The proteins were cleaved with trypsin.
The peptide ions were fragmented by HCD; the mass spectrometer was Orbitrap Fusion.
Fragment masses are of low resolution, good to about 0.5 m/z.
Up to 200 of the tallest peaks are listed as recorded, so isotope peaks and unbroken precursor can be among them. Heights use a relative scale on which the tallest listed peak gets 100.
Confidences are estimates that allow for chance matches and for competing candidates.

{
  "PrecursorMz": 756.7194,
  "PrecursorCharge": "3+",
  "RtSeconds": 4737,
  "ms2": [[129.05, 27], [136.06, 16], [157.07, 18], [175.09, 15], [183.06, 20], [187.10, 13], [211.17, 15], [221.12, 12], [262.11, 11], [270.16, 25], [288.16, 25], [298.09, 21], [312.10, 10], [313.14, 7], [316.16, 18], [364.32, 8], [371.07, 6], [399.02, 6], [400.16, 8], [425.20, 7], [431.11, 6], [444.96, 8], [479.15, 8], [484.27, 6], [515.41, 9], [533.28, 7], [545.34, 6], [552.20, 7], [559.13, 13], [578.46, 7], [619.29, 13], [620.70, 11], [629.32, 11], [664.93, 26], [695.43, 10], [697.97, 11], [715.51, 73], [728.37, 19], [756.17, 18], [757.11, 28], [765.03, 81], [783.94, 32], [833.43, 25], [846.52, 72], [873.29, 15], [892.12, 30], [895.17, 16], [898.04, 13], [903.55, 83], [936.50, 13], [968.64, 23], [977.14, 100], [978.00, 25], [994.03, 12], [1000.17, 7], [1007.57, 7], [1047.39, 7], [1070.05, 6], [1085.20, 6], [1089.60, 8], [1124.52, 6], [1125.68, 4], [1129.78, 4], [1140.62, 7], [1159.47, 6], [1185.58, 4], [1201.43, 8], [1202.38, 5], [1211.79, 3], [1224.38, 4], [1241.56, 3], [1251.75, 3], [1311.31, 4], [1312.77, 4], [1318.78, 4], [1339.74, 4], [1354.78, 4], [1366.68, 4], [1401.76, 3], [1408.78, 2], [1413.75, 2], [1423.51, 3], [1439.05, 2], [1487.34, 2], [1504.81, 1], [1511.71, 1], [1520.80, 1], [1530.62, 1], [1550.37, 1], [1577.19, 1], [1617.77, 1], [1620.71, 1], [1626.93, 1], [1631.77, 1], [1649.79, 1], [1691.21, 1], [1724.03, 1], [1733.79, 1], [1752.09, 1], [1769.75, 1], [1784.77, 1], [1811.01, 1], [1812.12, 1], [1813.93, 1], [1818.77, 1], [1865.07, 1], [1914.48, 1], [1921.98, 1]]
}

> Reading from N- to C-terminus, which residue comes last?
Residue: arginine (R).

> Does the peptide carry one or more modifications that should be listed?
No, there is none to report.

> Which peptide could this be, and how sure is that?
{"EWFNYVTATRNEELNLLR": "almost certain, 99%"}

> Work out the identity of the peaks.
136.06,Y immonium
157.07,y1-H2O
175.09,y1
270.16,y2-H2O
288.16,y2
298.09,b2-H2O
316.16,b2
515.41,y4
629.32,y10++
664.93,y11++
715.51,y12++
765.03,y13++
846.52,y14++
903.55,y15++
977.14,y16++
1047.39,b17++
1070.05,y17++
1511.71,b12

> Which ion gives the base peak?
Ion y16++ is the peak at m/z 977.14: the last 16 residues (FNYVTATRNEELNLLR), charge 2+.

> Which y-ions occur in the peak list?
y1, y2, y4, y10, y11, y12, y13, y14, y15, y16 and y17.